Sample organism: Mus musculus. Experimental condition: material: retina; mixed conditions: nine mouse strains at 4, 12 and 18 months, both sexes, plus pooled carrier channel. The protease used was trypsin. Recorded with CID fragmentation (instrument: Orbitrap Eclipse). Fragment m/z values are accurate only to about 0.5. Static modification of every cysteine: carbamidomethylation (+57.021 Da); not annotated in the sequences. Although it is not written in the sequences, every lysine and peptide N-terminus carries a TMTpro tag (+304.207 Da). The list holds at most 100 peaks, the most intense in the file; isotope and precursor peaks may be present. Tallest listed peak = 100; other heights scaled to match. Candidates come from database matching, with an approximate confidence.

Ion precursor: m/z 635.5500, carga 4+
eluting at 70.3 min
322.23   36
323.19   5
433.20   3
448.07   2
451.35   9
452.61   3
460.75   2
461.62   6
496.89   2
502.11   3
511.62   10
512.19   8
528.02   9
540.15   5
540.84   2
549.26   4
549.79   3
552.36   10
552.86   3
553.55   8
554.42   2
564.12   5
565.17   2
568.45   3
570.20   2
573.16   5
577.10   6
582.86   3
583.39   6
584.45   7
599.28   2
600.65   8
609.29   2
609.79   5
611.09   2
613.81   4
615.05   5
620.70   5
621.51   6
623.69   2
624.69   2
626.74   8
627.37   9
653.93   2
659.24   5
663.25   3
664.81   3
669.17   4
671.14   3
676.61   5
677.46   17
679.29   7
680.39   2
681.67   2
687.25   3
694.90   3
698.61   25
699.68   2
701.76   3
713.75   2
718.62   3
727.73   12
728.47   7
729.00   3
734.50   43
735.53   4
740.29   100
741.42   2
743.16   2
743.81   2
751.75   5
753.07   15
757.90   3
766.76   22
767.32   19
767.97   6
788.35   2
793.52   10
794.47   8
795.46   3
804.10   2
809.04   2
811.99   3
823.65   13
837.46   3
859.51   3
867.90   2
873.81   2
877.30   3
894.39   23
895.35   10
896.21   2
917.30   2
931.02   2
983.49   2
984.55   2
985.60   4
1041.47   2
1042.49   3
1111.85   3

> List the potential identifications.
YCCEHLLDHITNNQDFR
Estimated probability: 99%

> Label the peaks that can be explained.
  740.29 b15^3
  322.23 y2
  698.61 b8^2
  894.39 y7
  766.76 b9^2
  823.65 b10^2
  511.62 b9^3
  793.52 y6
  895.35 y7 M+1
  528.02 b5^2
  679.29 y5
  917.30 b4
  788.35 b3
  680.39 y5 M+1